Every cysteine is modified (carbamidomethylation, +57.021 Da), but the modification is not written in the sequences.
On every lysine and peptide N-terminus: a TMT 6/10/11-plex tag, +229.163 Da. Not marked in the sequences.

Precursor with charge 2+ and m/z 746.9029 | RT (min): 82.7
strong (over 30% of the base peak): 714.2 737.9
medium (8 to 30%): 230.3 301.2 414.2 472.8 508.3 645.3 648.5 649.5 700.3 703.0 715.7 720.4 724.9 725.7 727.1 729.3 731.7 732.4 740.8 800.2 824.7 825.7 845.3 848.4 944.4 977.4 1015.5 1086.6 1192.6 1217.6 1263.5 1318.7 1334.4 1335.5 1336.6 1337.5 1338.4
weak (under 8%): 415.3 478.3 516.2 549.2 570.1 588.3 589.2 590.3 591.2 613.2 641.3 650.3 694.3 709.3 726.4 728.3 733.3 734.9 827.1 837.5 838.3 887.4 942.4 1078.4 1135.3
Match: AGGTESIVAAMTR (0.99)
Mods: only the fixed ones | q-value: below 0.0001 | Neutral mass: 1491.791 Da | Residues whose order the peaks leave open: none
Ion assignments: 714.2 (b6-H2O) | 737.9 (prec-H2O²⁺) | 1192.6 (y12) | 944.4 (b8) | 1086.6 (b10) | 845.3 (b7) | 848.4 (y8) | 1015.5 (b9) | 645.3 (b5) | 732.4 (b6) | 1318.7 (b12) | 1217.6 (b11) | 301.2 (b1) | 977.4 (y9) | 478.3 (y4) | 733.3 (b6 iso1) | 549.2 (y5) | 516.2 (b4) | 1078.4 (y10)

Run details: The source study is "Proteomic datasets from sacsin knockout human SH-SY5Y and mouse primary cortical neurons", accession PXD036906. The analysed material came from Mus musculus. The proteins underwent trypsin digestion. Spectra were acquired by CID fragmentation. Expect fragment mass errors of up to 0.5 m/z.